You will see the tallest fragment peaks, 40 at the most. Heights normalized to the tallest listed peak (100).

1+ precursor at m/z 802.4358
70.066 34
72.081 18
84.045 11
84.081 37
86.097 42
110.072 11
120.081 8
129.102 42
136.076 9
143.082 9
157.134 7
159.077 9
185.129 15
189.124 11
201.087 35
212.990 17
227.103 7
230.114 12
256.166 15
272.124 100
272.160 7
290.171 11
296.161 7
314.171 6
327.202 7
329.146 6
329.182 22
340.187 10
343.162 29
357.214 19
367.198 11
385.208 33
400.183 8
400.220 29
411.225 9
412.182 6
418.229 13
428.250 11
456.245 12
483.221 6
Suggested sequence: AEALAGTGL (98%)
Chemical formula: C34H59N9O13
Monoisotopic mass: 801.4232 Da
Error: +6.6 ppm
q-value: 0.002
Protein match: Protein deacetylase HDAC6 (HDAC6, Q9UBN7)
Location: 80-88
Taxon: Homo sapiens
Observed mass: 801.429 Da
Order not fixed by the main ion series: A1-E2, G8-L9
Peak annotations:
ion	m/z
b3+	272.124
imm L/I	86.097
b2+	201.087
b4+	385.208
y5-H2O+	400.220
y4-H2O+	329.182
a4+	357.214
internal-ALA	256.166
internal-AL	185.129
y5+	418.229
b5+	456.245
internal-AGT	230.114
imm E-H2O	84.045
b4-H2O+	367.198
y2+	189.124
y3+	290.171
a5+	428.250
internal-GT	159.077
y3-H2O+	272.160
internal-EAL-H2O	296.161
internal-AL-CO	157.134
internal-EAL	314.171

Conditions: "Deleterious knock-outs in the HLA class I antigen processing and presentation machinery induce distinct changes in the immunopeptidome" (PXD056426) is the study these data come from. Taxonomy: Homo sapiens. Sample conditions: strain: HAP1; material: cultured cells; extract: HLA class I immunopeptides (W6/32 immunoprecipitation). Enzyme: none (no digestion step). Tandem mass spectra were obtained on Q Exactive HF by means of HCD fragmentation.